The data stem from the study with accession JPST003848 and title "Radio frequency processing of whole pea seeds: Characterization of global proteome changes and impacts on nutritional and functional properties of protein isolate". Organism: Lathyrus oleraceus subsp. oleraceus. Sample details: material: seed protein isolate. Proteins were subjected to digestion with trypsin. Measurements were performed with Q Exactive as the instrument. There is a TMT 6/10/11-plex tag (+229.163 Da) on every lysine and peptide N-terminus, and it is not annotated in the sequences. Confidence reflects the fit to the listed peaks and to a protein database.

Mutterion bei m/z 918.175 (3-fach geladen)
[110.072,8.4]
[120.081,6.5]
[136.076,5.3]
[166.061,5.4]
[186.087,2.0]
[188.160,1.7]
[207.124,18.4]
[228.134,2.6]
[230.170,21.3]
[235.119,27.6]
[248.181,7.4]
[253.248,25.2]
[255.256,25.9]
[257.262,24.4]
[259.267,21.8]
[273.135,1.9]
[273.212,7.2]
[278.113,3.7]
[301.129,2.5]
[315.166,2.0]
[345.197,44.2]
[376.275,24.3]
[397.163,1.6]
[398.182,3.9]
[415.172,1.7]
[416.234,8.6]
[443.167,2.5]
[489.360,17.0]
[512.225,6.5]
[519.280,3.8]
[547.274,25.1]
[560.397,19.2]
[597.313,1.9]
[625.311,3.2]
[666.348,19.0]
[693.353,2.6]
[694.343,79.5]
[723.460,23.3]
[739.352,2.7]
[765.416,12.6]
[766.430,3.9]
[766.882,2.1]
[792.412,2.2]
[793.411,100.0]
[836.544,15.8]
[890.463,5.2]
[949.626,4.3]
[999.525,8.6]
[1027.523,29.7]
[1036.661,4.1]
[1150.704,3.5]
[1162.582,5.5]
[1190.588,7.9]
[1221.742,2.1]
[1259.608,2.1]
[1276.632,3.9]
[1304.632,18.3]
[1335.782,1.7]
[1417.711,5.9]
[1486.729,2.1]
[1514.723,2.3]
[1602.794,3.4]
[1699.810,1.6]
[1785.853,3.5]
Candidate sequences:
#1 N[+0.9840]AMFVPHYNLNANSIIYALK 99%
Matched intensity: 81%
Measured neutral mass: 2751.503 Da
Residues whose order the peaks leave open: none
Interpreted peaks:
376.275  y1
489.360  y2
560.397  y3
723.460  y4
836.544  y5
949.626  y6
1036.661  y7
1150.704  y8
1221.742  y9
1335.782  y10
345.197  b1
416.234  b2
547.274  b3
694.343  b4
793.411  b5
890.463  b6
1027.523  b7
1190.588  b8
1304.632  b9
1417.711  b10
1602.794  b12
1514.723  b11-NH3
1699.810  b13-NH3
1785.853  b14-H2O
519.280  a3
666.348  a4
765.416  a5
999.525  a7
1276.632  a9
186.087  internal NA
207.124  internal PH-CO
228.134  internal NL
235.119  internal PH
273.135  internal HY-CO
278.113  internal YN
301.129  internal HY
315.166  internal NSI
398.182  internal PHY
415.172  internal HYN
512.225  internal PHYN
625.311  internal PHYNL
739.352  internal PHYNLN
110.072  imm. H
120.081  imm. F
136.076  imm. Y
230.170  cleaved tag